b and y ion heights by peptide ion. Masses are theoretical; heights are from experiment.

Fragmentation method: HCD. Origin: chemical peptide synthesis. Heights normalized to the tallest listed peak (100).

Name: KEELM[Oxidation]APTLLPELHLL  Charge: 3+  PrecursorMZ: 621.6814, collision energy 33
[132.102, 12] "y1"
[245.186, 8] "y2"
[258.145, 2] "b2"
[324.157, 8] "b5 2+"
[359.676, 3] "b6 2+"
[361.216, 58] "y6 2+"
[382.245, 23] "y3"
[387.187, 3] "b3"
[458.726, 10] "b8 2+"
[495.329, 10] "y4"
[500.271, 8] "b4"
[515.268, 2] "b9 2+"
[571.810, 2] "b10 2+"
[573.350, 2] "y10 2+"
[624.372, 5] "y5"
[647.307, 10] "b5"
[718.344, 27] "b6"
[721.424, 100] "y6"
[815.397, 1] "b7"
[834.508, 10] "y7"
[916.444, 22] "b8"
[947.592, 3] "y8"
[1029.529, 37] "b9"
[1048.640, 1] "y9"
[1142.613, 5] "b10"
[1145.693, 1] "y10"

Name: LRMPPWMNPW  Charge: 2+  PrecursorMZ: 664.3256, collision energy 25
[205.097, 11] "y1"
[270.192, 5] "b2"
[302.150, 100] "y2"
[401.233, 4] "b3"
[416.193, 14] "y3"
[456.733, 3] "b7 2+"
[498.286, 3] "b4"
[513.754, 12] "b8 2+"
[562.281, 6] "b9 2+"
[781.418, 12] "b6"
[912.458, 25] "b7"
[927.418, 6] "y7"
[1026.501, 88] "b8"
[1058.459, 3] "y8"

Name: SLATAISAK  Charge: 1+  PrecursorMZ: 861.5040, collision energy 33
[147.113, 19] "y1"
[201.123, 37] "b2"
[218.150, 19] "y2"
[272.160, 39] "b3"
[305.182, 100] "y3"
[373.208, 43] "b4"
[418.266, 59] "y4"
[444.245, 78] "b5"
[489.303, 34] "y5"
[557.329, 16] "b6"
[590.351, 32] "y6"
[644.361, 8] "b7"
[661.388, 22] "y7"
[715.398, 2] "b8"
[774.472, 2] "y8"

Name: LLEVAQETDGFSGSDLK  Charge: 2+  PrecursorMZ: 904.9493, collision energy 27
[147.113, 15] "y1"
[227.175, 74] "b2"
[260.197, 15] "y2"
[356.218, 100] "b3"
[375.224, 8] "y3"
[455.286, 28] "b4"
[519.277, 24] "y5"
[526.324, 21] "b5"
[606.309, 40] "y6"
[642.291, 6] "y12 2+"
[654.382, 9] "b6"
[727.344, 6] "y14 2+"
[753.378, 8] "y7"
[783.425, 8] "b7"
[791.865, 9] "y15 2+"
[810.399, 41] "y8"
[925.426, 26] "y9"
[1026.474, 69] "y10"
[1155.516, 65] "y11"
[1283.575, 61] "y12"
[1354.612, 98] "y13"
[1453.681, 36] "y14"
[1582.723, 16] "y15"

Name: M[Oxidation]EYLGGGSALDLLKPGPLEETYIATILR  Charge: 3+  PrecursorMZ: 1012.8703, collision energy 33
[175.119, 7] "y1"
[277.085, 54] "b2"
[440.149, 84] "b3"
[502.335, 5] "y4"
[553.233, 4] "b4"
[686.456, 4] "y6"
[786.935, 17] "y14 2+"
[850.983, 19] "y15 2+"
[950.567, 4] "y8"
[964.067, 4] "y17 2+"
[1078.122, 5] "y19 2+"
[1079.609, 9] "y9"
[1185.668, 6] "y22 2+"
[1208.652, 4] "y10"
[1214.178, 11] "y23 2+"
[1242.689, 36] "y24 2+"
[1299.231, 14] "y25 2+"
[1380.763, 8] "y26 2+"
[1418.789, 5] "y12"
[1475.810, 6] "y13"
[1572.863, 100] "y14"
[1700.958, 8] "y15"

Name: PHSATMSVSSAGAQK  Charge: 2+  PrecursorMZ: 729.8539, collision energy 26
[235.119, 100] "b2"
[322.151, 5] "b3"
[393.188, 5] "b4"
[403.230, 4] "y4"
[494.236, 4] "b5"
[625.276, 7] "b6"
[648.331, 15] "y7"
[681.328, 52] "y14 2+"
[712.308, 20] "b7"
[747.400, 5] "y8"
[834.432, 24] "y9"
[965.472, 17] "y10"
[1066.520, 20] "y11"
[1137.557, 13] "y12"
[1224.589, 79] "y13"

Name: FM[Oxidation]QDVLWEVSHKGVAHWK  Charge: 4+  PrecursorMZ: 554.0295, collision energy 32
[147.113, 21] "y1"
[295.111, 19] "b2"
[333.192, 34] "y2"
[423.170, 7] "b3"
[470.251, 5] "y3"
[481.770, 8] "y8 2+"
[488.590, 5] "y12 3+"
[525.286, 28] "y9 2+"
[538.197, 45] "b4"
[541.288, 7] "y4"
[574.820, 49] "y10 2+"
[639.341, 77] "y11 2+"
[640.336, 21] "y16 3+"
[640.357, 21] "y5"
[697.378, 26] "y6"
[732.381, 100] "y12 2+"
[750.349, 24] "b6"
[788.923, 15] "y13 2+"
[825.473, 14] "y7"

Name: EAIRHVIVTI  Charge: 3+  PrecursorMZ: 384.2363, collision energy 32
[132.102, 51] "y1"
[233.150, 11] "y2"
[304.169, 16] "b5 2+"
[353.703, 59] "b6 2+"
[410.245, 17] "b7 2+"
[459.780, 4] "b8 2+"
[470.272, 15] "b4"
[607.331, 100] "b5"
[706.399, 81] "b6"
[819.484, 28] "b7"
[918.552, 6] "b8"

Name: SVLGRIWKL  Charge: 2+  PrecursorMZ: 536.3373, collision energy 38
[132.102, 63] "y1"
[187.108, 38] "b2"
[260.197, 20] "y2"
[470.790, 7] "b8 2+"
[513.314, 26] "b5"
[626.398, 24] "b6"
[772.483, 62] "y6"
[812.478, 18] "b7"
[885.567, 100] "y7"
[940.573, 9] "b8"

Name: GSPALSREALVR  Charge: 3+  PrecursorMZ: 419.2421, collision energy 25
[145.061, 9] "b2"
[175.119, 3] "y1"
[242.114, 1] "b3"
[274.187, 1] "y2"
[313.151, 1] "b4"
[372.230, 1] "y6 2+"
[387.271, 1] "y3"
[415.746, 7] "y7 2+"
[426.235, 1] "b5"
[458.309, 1] "y4"
[472.288, 32] "y8 2+"
[507.806, 45] "y9 2+"
[556.333, 100] "y10 2+"
[587.351, 1] "y5"
[599.849, 1] "y11 2+"

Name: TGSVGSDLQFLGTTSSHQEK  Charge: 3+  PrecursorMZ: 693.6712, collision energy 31
[147.113, 7] "y1"
[159.076, 47] "b2"
[246.108, 58] "b3"
[271.140, 1] "y4 2+"
[276.155, 5] "y2"
[314.656, 2] "y5 2+"
[345.177, 14] "b4"
[358.172, 3] "y6 2+"
[402.198, 2] "b5"
[404.214, 8] "y3"
[408.696, 3] "y7 2+"
[459.220, 6] "y8 2+"
[487.731, 12] "y9 2+"
[541.273, 13] "y4"
[544.273, 8] "y10 2+"
[604.257, 6] "b7"
[617.807, 10] "y11 2+"
[628.305, 12] "y5"
[681.836, 9] "y12 2+"
[715.337, 19] "y6"
[717.341, 3] "b8"
[738.378, 12] "y13 2+"
[795.892, 10] "y14 2+"
[816.385, 23] "y7"
[839.408, 16] "y15 2+"
[845.400, 10] "b9"
[867.918, 94] "y16 2+"
[917.432, 37] "y8"
[917.453, 37] "y17 2+"
[960.969, 14] "y18 2+"
[974.454, 100] "y9"
[989.479, 7] "y19 2+"
[992.468, 7] "b10"
[1087.538, 35] "y10"
[1234.606, 29] "y11"
[1362.665, 8] "y12"

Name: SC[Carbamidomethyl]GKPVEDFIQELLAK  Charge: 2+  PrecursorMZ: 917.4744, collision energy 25
[147.113, 4] "y1"
[218.150, 9] "y2"
[248.070, 31] "b2"
[305.091, 18] "b3"
[331.234, 7] "y3"
[433.186, 35] "b4"
[444.318, 6] "y4"
[510.726, 1] "b9 2+"
[530.239, 2] "b5"
[573.361, 4] "y5"
[629.308, 7] "b6"
[631.298, 1] "b11 2+"
[695.819, 13] "b12 2+"
[701.419, 3] "y6"
[752.361, 12] "b13 2+"
[758.350, 5] "b7"
[765.432, 5] "y13 2+"
[793.943, 15] "y14 2+"
[808.903, 5] "b14 2+"
[814.503, 2] "y7"
[844.422, 4] "b15 2+"
[873.377, 7] "b8"
[873.958, 3] "y15 2+"
[961.572, 9] "y8"
[1020.445, 2] "b9"
[1076.599, 7] "y9"
[1133.530, 5] "b10"
[1205.641, 7] "y10"
[1261.588, 3] "b11"
[1304.710, 2] "y11"
[1390.631, 4] "b12"
[1401.762, 100] "y12"
[1503.715, 5] "b13"
[1586.879, 3] "y14"
[1616.799, 7] "b14"
[1687.836, 3] "b15"

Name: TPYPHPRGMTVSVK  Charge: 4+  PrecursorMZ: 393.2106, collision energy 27
[147.113, 19] "y1"
[199.108, 2] "b2"
[246.181, 3] "y2"
[333.213, 10] "y3"
[346.504, 2] "b9 3+"
[361.199, 1] "y7 2+"
[362.171, 2] "b3"
[371.206, 7] "y10 3+"
[403.557, 11] "y11 3+"
[425.222, 4] "b7 2+"
[432.282, 2] "y4"
[457.912, 6] "y12 3+"
[475.243, 3] "b13 3+"
[487.776, 28] "y9 2+"
[490.262, 12] "y13 3+"
[519.253, 6] "b9 2+"
[556.306, 12] "y10 2+"
[569.777, 3] "b10 2+"
[604.832, 100] "y11 2+"
[619.311, 2] "b11 2+"
[686.364, 11] "y12 2+"
[712.361, 1] "b13 2+"
[974.545, 4] "y9"